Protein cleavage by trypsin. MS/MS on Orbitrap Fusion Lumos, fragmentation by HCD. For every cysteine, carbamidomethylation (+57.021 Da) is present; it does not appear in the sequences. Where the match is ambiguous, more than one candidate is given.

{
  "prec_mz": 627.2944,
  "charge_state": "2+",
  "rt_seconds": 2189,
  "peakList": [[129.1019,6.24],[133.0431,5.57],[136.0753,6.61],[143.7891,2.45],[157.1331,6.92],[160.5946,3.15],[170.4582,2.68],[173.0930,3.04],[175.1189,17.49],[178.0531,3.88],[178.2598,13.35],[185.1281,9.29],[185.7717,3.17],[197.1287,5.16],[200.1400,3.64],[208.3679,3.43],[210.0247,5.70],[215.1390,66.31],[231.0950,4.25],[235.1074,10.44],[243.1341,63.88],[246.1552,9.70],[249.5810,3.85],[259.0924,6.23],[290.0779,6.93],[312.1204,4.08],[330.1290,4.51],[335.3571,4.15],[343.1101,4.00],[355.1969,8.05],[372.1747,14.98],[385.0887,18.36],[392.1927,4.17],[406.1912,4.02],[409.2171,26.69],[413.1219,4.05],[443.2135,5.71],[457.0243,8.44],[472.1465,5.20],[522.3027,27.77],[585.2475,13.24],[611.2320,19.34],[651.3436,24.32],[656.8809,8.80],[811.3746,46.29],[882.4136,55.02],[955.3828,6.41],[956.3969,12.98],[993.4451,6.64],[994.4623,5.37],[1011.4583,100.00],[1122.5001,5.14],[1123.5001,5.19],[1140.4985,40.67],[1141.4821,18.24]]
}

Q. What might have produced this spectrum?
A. {"IEEACEIYAR": 0.99}

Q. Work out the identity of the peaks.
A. 133.0431 imm. C(cam), 136.0753 imm. Y, 175.1189 y1, 215.1390 a2, 231.0950 internal EE-CO, 235.1074 internal YA, 243.1341 b2, 246.1552 y2, 259.0924 internal EE, 290.0779 internal CE, 312.1204 internal EEA-H2O, 330.1290 internal EEA, 372.1747 b3, 392.1927 y3-NH3, 406.1912 y6++, 409.2171 y3, 443.2135 b4, 522.3027 y4, 651.3436 y5, 811.3746 y6, 882.4136 y7, 993.4451 y8-H2O, 1011.4583 y8, 1140.4985 y9

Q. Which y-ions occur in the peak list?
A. y1, y2, y3, y4, y5, y6, y7, y8 and y9.

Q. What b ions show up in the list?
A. b2, b3 and b4.